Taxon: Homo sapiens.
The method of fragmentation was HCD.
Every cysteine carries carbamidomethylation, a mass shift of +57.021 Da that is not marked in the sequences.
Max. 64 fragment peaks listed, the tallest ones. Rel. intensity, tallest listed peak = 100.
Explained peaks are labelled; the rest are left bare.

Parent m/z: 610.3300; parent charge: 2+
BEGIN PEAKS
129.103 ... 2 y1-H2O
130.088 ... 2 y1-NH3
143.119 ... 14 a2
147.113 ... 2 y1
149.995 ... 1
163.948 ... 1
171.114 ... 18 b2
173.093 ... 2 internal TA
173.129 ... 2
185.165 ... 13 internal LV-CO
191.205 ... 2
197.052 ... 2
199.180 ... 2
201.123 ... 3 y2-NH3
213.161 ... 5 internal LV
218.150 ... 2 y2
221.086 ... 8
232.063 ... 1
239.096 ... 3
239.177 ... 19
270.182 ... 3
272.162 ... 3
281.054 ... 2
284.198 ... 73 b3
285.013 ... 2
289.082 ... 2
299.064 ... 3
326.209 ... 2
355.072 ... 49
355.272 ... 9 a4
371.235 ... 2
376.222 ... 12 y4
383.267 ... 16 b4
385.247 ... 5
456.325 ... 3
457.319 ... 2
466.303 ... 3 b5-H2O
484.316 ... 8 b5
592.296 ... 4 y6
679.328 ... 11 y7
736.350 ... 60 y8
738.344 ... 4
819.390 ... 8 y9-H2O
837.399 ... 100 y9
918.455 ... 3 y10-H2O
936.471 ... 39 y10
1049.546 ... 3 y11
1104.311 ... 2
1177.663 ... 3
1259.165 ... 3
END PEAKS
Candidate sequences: {"GLLVTGSTDGTAK": 0.90}
Mods: none
Elemental formula: C51H90N14O20
Calculated mass: 1218.6456 Da
Precursor mass error: -0.1 ppm
Matched intensity: 76%
Bonds covered: 9 of 12
Source protein: WD repeat-containing protein 86 (WDR86, Q86TI4)
Position in protein: 164-176
Organism: Homo sapiens
Measured neutral mass: 1218.645 Da
Order taken from the database: G1-L2, T8-D9, G10-T11